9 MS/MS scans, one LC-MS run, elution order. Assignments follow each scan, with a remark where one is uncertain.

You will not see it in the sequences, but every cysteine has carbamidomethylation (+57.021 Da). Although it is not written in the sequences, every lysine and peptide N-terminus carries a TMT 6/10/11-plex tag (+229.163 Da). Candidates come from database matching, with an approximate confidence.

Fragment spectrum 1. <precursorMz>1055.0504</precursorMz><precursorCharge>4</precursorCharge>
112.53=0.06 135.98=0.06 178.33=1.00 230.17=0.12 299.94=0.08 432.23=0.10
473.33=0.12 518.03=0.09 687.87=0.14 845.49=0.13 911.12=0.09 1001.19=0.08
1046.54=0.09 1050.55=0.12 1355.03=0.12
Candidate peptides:
  SDGAPASDSKPGSSEAAPSSKETPAATEAPSSTPK | 60%
  something else | 40%
Peak annotations: 230.17 tag ion, 432.23 b2+, 473.33 y2+, 687.87 b10++, 845.49 y6+, 1050.55 precursor-H2O++++

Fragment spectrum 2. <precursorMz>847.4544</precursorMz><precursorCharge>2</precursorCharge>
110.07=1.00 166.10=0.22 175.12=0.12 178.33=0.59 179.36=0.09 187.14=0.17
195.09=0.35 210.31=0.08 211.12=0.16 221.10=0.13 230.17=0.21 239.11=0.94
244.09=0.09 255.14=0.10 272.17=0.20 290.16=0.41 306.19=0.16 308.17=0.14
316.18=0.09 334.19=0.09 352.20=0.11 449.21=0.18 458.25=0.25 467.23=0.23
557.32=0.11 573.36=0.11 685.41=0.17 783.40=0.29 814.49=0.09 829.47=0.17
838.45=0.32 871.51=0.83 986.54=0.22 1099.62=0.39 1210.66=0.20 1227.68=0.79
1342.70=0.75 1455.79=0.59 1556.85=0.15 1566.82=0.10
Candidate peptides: no confident match

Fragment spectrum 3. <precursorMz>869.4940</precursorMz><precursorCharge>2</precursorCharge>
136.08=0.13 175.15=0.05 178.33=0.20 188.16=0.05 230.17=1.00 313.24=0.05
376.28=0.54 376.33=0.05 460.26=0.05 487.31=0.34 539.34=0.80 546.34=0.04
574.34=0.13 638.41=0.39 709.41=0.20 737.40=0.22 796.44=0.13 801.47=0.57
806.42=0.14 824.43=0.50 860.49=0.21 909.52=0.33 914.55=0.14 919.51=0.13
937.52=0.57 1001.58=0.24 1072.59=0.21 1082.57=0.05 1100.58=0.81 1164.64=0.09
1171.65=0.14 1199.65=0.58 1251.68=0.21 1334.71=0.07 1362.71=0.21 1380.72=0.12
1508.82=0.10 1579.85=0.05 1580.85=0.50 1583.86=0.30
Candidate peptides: no peptide assigned

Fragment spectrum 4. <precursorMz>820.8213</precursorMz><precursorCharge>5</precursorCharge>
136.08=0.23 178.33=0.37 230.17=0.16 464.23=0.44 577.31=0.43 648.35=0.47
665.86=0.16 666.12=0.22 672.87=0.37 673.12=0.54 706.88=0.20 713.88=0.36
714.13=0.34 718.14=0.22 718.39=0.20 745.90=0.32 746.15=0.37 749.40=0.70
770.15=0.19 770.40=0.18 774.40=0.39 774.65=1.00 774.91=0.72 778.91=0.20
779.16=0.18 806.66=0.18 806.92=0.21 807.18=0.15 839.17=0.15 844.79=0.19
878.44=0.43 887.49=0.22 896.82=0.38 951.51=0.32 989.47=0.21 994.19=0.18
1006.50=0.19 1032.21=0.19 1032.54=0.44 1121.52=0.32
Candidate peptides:
  LVYDRETGKPKGYGFCEYQDQETALSAMR | 90%
Precursor mass error: -1.2 ppm
Backbone bonds with an ion: 8 of 28
Residues the ladder does not order: L1-E17, Y18-Q19, S26-R29
Peak annotations: 136.08 immonium Y, 230.17 tag ion, 464.23 y4+, 577.31 y5+, 648.35 y6+, 749.40 y7+, 878.44 y8+, 896.82 b17+++, 989.47 y9-NH3+, 1006.50 y9+, 1032.21 b20+++, 1032.54 b20+++ isotope, 1121.52 y10+

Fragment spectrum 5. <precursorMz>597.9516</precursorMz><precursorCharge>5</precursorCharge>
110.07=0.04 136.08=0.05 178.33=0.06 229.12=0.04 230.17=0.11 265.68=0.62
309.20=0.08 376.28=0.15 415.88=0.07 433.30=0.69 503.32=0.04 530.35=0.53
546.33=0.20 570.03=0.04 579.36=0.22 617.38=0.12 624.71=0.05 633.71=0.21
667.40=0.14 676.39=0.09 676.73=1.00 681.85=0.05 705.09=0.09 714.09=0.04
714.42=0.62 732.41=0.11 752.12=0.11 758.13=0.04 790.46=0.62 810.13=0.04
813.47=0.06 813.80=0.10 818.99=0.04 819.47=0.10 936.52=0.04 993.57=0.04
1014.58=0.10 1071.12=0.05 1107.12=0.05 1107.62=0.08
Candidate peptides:
  LYEGKTKEVYELLDSPGK | 99%
Precursor mass error: -1.0 ppm
Backbone bonds with an ion: 11 of 17
Protein: Bifunctional phosphoribosylaminoimidazole carboxylase/phosphoribosylaminoimidazole succinocarboxamide synthetase (PAICS, P22234)
Residues the ladder does not order: L1-K7
Peak annotations: 136.08 immonium Y, 229.12 internal-EV, 230.17 tag ion, 265.68 y3++, 309.20 y4++, 376.28 y1+, 433.30 y2+, 503.32 b7+++, 530.35 y3+, 546.33 b8+++, 579.36 b9+++, 617.38 y4+, 633.71 b10+++, 676.73 b11+++, 714.42 b12+++, 732.41 y5+, 752.12 b13+++, 790.46 b14+++, 819.47 b15+++, 1014.58 b11++, 1071.12 b12++

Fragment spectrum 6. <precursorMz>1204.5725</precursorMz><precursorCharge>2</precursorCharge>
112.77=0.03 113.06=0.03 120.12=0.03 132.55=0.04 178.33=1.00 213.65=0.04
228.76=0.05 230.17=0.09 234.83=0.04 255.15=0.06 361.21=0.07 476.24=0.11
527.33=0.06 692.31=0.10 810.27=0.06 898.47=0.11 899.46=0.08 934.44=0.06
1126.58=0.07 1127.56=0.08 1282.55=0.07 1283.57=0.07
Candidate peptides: none found
Several fragments fit a peptide of similar m/z: MDTDLETMDLDQGGEALAPR (2+), giving 476.24 b2+, 527.33 y5+, 692.31 b4+, 898.47 y9+, 934.44 b6+, 1126.58 y11+

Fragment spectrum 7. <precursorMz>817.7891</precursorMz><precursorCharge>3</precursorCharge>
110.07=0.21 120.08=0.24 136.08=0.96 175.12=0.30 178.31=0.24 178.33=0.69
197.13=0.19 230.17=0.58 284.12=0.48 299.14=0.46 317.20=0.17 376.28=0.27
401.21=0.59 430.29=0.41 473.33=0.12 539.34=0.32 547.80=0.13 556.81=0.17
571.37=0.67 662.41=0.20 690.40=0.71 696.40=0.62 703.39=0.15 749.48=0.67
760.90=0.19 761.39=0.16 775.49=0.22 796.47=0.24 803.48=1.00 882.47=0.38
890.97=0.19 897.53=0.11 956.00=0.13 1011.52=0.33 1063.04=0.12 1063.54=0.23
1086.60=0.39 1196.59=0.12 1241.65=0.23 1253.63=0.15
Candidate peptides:
  LLDPQTNTEIANYPIYK | 90%
Precursor mass error: -0.3 ppm
Backbone bonds with an ion: 7 of 16
Protein: Rab GTPase-activating protein 1 (RABGAP1, Q9Y3P9)
Residues the ladder does not order: L1-D3, P4-Q5, N7-E9, I10-Y13, P14-I15
Peak annotations: 136.08 immonium Y, 230.17 tag ion, 376.28 y1+, 539.34 y2+, 571.37 b3+, 749.48 y4+, 796.47 b5+, 897.53 b6+, 1241.65 b9+

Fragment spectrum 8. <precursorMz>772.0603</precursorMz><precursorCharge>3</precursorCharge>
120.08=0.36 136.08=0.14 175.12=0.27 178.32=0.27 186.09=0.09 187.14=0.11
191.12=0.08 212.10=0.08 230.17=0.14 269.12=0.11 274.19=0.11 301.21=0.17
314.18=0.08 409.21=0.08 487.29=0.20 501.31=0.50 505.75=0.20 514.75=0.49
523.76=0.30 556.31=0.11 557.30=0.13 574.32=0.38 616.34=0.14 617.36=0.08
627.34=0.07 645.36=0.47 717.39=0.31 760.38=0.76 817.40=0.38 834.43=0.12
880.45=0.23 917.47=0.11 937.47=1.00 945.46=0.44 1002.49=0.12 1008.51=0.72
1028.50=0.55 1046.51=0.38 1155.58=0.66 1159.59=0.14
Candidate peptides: no reliable match

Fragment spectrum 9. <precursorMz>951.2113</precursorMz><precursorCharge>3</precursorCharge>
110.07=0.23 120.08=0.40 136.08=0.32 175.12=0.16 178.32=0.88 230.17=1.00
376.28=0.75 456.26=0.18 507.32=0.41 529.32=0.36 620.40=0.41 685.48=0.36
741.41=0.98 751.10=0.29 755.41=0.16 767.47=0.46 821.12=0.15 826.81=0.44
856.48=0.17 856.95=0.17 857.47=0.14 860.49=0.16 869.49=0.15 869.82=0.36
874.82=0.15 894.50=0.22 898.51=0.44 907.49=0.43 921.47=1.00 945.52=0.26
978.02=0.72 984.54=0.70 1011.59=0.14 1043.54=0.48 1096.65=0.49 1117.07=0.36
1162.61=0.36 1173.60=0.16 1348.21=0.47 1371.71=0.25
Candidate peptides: none found
Several fragments fit a peptide of similar m/z: GLEPERIIGATDSSGELMFLMK (3+), giving 376.28 y1+, 507.32 y2+, 529.32 b3+, 620.40 y3+, 755.41 b5+, 767.47 y4+, 898.51 y5+, 1011.59 y6+

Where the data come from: Material from Homo sapiens was analysed. Proteins extracted in 8 M urea, reduced, alkylated, trypsin digested 14 h, TMT sixplex labelled, pooled, desalted, HPLC fractionated; nano-LC-MS/MS on Orbitrap Fusion Lumos in data-dependent acquisition. Recorded for this sample: material: cultured cells. The proteins were cleaved with trypsin. Note that the data were acquired on Orbitrap Fusion Lumos with HCD fragmentation.